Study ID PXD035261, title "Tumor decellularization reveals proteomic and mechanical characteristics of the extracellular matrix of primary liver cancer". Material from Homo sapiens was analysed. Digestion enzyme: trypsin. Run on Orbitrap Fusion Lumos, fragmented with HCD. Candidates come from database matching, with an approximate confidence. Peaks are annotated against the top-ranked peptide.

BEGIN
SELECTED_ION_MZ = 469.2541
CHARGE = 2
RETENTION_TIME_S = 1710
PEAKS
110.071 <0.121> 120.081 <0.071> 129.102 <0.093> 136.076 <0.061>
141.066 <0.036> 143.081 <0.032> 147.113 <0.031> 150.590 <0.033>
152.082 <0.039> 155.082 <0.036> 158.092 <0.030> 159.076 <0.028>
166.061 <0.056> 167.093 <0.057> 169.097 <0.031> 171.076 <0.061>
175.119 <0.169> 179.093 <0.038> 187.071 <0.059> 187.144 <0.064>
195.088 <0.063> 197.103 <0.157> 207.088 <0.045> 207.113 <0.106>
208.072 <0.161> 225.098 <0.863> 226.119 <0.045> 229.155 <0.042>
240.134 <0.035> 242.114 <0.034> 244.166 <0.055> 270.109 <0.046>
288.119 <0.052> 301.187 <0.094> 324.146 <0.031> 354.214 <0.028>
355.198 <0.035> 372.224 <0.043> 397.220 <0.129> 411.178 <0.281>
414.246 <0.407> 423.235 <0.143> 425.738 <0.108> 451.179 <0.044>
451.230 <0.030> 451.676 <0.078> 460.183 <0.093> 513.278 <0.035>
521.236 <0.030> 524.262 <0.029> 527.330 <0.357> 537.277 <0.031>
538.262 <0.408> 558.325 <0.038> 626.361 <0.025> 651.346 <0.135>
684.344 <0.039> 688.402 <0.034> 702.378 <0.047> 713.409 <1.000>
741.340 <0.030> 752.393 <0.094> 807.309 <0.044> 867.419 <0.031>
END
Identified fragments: 110.07 (immonium H) | 143.08 (AA internal) | 158.09 (y1-17) | 169.10 (PA internal) | 175.12 (y1) | 197.10 (a2) | 207.09 (b2-18) | 225.10 (b2) | 240.13 (PAA internal) | 324.15 (HW internal) | 397.22 (y4-17) | 411.18 (b3) | 414.25 (y4) | 425.74 (y7^2+) | 524.26 (b4) | 527.33 (y5) | 713.41 (y6)
Best match: SHWLPAAR - 99%
Modifications: none
Explained intensity: 56%
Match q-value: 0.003
Source protein: EMILIN-1 (EMILIN1, Q9Y6C2)
Protein positions: 436-443
Taxon: Homo sapiens
Peptide ends: one end was not made by the enzyme
Stretches of unproven order: P5-A7